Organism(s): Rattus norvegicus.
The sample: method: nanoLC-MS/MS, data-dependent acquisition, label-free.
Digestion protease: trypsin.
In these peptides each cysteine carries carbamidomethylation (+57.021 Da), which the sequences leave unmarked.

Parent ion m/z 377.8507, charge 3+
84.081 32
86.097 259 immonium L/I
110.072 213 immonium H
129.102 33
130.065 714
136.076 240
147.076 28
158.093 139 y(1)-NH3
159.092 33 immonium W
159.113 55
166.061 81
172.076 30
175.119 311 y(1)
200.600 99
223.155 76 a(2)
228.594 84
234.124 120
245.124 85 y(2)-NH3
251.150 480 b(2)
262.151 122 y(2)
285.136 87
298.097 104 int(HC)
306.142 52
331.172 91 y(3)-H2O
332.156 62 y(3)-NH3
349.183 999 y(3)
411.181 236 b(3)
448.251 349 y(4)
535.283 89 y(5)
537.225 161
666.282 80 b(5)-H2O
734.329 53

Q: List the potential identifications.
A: LHCWSVSSR, probability 99%

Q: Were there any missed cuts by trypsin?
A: Zero.

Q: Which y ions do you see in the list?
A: y1, y2, y3, y4 and y5.

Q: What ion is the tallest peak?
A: The peak at m/z 349.183 is the ion y(3), which here means the last 3 residues (SSR), charge 1+.

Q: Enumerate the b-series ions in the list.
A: b2 and b3.